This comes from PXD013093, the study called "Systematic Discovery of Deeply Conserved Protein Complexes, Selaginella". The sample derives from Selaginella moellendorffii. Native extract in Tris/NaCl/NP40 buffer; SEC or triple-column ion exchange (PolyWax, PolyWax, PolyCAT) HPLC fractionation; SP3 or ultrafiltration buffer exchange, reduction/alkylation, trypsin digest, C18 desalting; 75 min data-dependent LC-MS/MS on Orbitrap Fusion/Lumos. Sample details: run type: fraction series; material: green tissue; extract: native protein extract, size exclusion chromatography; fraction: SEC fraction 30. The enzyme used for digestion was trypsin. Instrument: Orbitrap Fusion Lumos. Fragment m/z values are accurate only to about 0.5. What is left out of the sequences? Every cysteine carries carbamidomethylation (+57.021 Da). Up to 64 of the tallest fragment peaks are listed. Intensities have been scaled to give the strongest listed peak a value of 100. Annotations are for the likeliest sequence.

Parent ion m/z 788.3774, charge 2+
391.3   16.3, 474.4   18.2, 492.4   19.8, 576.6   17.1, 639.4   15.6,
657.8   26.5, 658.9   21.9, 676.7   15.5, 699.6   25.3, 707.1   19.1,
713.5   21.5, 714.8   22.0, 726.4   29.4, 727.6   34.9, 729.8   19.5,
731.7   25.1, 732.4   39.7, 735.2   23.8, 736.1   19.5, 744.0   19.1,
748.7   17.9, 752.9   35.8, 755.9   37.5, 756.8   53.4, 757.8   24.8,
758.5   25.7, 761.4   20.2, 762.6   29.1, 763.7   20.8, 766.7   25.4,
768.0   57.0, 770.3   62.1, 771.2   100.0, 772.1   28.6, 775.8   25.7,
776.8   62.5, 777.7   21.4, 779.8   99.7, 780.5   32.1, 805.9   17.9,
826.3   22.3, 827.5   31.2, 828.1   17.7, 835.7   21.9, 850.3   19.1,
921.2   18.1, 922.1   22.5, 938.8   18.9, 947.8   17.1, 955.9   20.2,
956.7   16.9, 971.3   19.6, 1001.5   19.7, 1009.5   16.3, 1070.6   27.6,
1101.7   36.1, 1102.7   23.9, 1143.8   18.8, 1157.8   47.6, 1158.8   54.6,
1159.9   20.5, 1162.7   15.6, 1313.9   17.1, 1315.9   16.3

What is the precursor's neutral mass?
1574.740 Da, from (m/z − 1.00728) × 2.

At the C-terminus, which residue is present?
Arginine, written R.

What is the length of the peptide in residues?
14 residues in total.

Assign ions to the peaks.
{"a4": 391.3, "y4-H2O": 474.4, "y4": 492.4, "y5": 639.4, "y13++": 707.1, "y6": 726.4, "parent-H2O++": 779.8, "y7": 827.5, "b8": 850.3, "y9": 1070.6, "y10": 1157.8, "y12": 1313.9}

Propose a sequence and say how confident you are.
YVGVSNETSFGIM(+15.99)R
Certainty: confident, 99%

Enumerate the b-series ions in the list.
b8.

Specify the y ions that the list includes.
y4, y5, y6, y7, y9, y10, y12 and y13.